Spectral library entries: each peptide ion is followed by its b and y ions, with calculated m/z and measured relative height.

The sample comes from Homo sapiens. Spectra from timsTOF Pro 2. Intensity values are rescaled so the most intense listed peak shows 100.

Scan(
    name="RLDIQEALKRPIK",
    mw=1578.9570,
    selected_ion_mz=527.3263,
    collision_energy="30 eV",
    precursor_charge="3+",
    Mz=np.array([313.685, 357.250, 378.206, 385.219, 413.287, 498.303, 513.351, 598.380, 626.362, 641.446, 660.891, 717.433, 754.530, 755.405, 825.567, 826.442, 939.526, 954.609]),
    rel=np.array([61, 33, 22, 45, 100, 21, 65, 41, 35, 37, 37, 39, 72, 43, 66, 42, 34, 19]),
    label=["b5(2+)", "y3", "b6(2+)", "b3", "y7(2+)", "b4", "y4", "y10(2+)", "b5", "y5", "b11(2+)", "b12(2+)", "y6", "b6", "y7", "b7", "b8", "y8"]
)

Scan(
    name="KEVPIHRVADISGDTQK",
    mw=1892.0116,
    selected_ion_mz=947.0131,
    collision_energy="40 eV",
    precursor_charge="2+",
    Mz=np.array([275.171, 376.219, 704.409, 748.384, 863.411, 1145.643, 1258.727]),
    rel=np.array([100, 66, 46, 60, 41, 20, 51]),
    label=["y2", "y3", "b6", "y7", "y8", "b10", "b11"]
)

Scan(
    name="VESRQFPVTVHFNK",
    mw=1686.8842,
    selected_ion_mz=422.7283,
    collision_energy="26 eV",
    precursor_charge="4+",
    Mz=np.array([408.224, 422.737, 522.777, 545.283, 600.310, 644.352, 714.375, 730.394, 745.399, 747.378, 844.468, 941.520, 943.500]),
    rel=np.array([70, 85, 27, 69, 21, 65, 70, 30, 100, 6, 31, 49, 14]),
    label=["y3", "y7(2+)", "b9(2+)", "y4", "b5", "y5", "b12(2+)", "y12(2+)", "y6", "b6", "y7", "y8", "b8"]
)

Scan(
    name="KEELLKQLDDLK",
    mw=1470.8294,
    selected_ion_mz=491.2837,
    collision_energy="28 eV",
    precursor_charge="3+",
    Mz=np.array([258.145, 260.197, 366.200, 371.229, 375.224, 387.187, 430.248, 435.258, 486.790, 490.251, 491.800, 500.271, 543.332, 549.314, 603.335, 606.827, 607.853, 613.356, 663.369, 672.374, 731.393, 741.451, 859.488, 869.509, 972.572, 982.593, 1085.656, 1097.620, 1212.647]),
    rel=np.array([6, 40, 21, 10, 35, 22, 17, 5, 11, 33, 5, 58, 27, 10, 100, 64, 20, 42, 22, 39, 70, 37, 37, 16, 17, 4, 7, 9, 6]),
    label=["b2", "y2", "y6(2+)", "b6(2+)", "y3", "b3", "y7(2+)", "b7(2+)", "y8(2+)", "y4", "b8(2+)", "b4", "y9(2+)", "b9(2+)", "y5", "b10(2+)", "y10(2+)", "b5", "b11(2+)", "y11(2+)", "y6", "b6", "y7", "b7", "y8", "b8", "y9", "b9", "b10"]
)

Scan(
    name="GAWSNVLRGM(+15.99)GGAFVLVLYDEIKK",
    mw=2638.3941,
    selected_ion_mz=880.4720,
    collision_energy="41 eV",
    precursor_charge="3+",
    Mz=np.array([275.208, 315.145, 388.292, 402.177, 504.292, 516.220, 517.334, 544.769, 560.834, 573.280, 601.790, 610.368, 615.289, 632.361, 637.309, 683.903, 710.843, 719.421, 728.373, 760.377, 795.425, 816.919, 866.454, 878.471, 908.509, 922.996, 956.522, 1007.577, 1013.064, 1062.598, 1088.531, 1119.619, 1120.661, 1163.135, 1183.104, 1219.730, 1256.175, 1273.611, 1437.835, 1632.832]),
    rel=np.array([56, 47, 74, 77, 82, 19, 27, 45, 55, 76, 59, 64, 22, 61, 26, 65, 53, 18, 47, 51, 51, 52, 6, 56, 19, 39, 11, 35, 61, 66, 48, 62, 100, 45, 55, 52, 42, 51, 26, 20]),
    label=["y2", "b3", "y3", "b4", "y8(2+)", "b5", "y4", "b10(2+)", "y9(2+)", "b11(2+)", "b12(2+)", "y10(2+)", "b6", "y5", "b13(2+)", "y11(2+)", "b14(2+)", "y12(2+)", "b7", "b15(2+)", "y6", "b16(2+)", "b17(2+)", "y16(2+)", "y7", "b18(2+)", "y17(2+)", "y8", "y18(2+)", "y19(2+)", "b10", "y20(2+)", "y9", "y21(2+)", "b22(2+)", "y10", "y22(2+)", "b13", "y12", "b16"]
)

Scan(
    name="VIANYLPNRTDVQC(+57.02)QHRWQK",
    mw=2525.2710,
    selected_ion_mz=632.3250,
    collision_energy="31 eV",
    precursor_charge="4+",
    Mz=np.array([441.738, 461.251, 617.352, 629.333, 635.317, 743.354, 754.411, 821.405, 822.912, 878.426, 882.469, 926.953, 955.471, 983.495, 1042.500, 1065.026, 1122.048, 1157.567]),
    rel=np.array([77, 81, 61, 75, 64, 76, 77, 80, 89, 86, 51, 85, 46, 100, 48, 78, 86, 47]),
    label=["y6(2+)", "y3", "y4", "b11(2+)", "y9(2+)", "y11(2+)", "y5", "y12(2+)", "b14(2+)", "y13(2+)", "y6", "y14(2+)", "b16(2+)", "y15(2+)", "y7", "y16(2+)", "y17(2+)", "y18(2+)"]
)

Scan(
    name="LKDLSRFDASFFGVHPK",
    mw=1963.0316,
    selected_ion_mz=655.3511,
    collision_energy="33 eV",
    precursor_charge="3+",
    Mz=np.array([242.186, 244.166, 269.161, 342.695, 357.213, 357.219, 381.224, 416.229, 480.293, 488.267, 523.785, 537.314, 557.329, 567.301, 640.835, 684.383, 713.430, 714.370, 742.880, 747.878, 792.414, 804.420, 831.451, 860.944, 861.934, 918.483, 925.981, 975.526, 989.520, 1046.563, 1104.547, 1133.595, 1251.616, 1280.663, 1583.822]),
    rel=np.array([12, 66, 4, 65, 61, 79, 28, 56, 49, 52, 83, 51, 25, 39, 54, 57, 22, 49, 59, 86, 51, 41, 56, 58, 100, 45, 12, 33, 28, 12, 24, 45, 28, 31, 27]),
    label=["b2", "y2", "y5(2+)", "y6(2+)", "b3", "b6(2+)", "y3", "y7(2+)", "y4", "b8(2+)", "b9(2+)", "y5", "b5", "b10(2+)", "b11(2+)", "y6", "b6", "b12(2+)", "b13(2+)", "y13(2+)", "b14(2+)", "y14(2+)", "y7", "b15(2+)", "y15(2+)", "y8", "y16(2+)", "b8", "y9", "b9", "y10", "b10", "y11", "b11", "b14"]
)

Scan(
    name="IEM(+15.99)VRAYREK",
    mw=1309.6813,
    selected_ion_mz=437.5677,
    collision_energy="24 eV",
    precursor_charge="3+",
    Mz=np.array([411.733, 534.785, 595.320, 599.306, 666.357]),
    rel=np.array([51, 47, 41, 100, 27]),
    label=["y6(2+)", "y8(2+)", "y4", "y9(2+)", "y5"]
)